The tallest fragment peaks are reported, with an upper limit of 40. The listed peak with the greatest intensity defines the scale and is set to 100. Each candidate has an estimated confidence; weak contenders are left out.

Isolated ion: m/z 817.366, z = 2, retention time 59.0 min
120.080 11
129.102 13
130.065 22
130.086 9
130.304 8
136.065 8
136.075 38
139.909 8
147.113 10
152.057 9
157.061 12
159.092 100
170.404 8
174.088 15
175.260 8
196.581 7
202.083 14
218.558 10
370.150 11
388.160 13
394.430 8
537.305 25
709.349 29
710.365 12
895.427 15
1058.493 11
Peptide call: NSWSTYWGDGGYIK
Probability: 0.99
Modifications: none
Elemental formula: C76H100N18O23
Bond coverage: 7 of 13
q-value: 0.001
From protein: Counting factor associated protein (PROFUN_00643, A0A2P6NTY8)
Organism: Planoprotostelium fungivorum
Marked peaks:
| m/z | ion |
|---|---|
| 147.113 | y1 |
| 537.305 | y5 |
| 709.349 | y7 |
| 895.427 | y8 |
| 1058.493 | y9 |
| 202.083 | b2 |
| 388.160 | b3 |
| 129.102 | y1-H2O |
| 130.086 | y1-NH3 |
| 370.150 | b3-H2O |
| 174.088 | a2 |
| 136.075 | Imm-Y |
| 159.092 | Imm-W |

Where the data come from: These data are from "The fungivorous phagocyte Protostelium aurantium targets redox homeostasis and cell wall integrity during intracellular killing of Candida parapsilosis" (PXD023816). Species in the dataset: Lodderomyces parapsilosis and Planoprotostelium fungivorum. The sample: material: amoeba trophozoite cytoplasmic granules; medium: 2 mM phosphate buffer with Candida parapsilosis as food; extract: 2% acetic acid extract of membrane pellet, 10 kDa concentrated. Cleavage enzyme: trypsin. The instrument used was Q Exactive HF.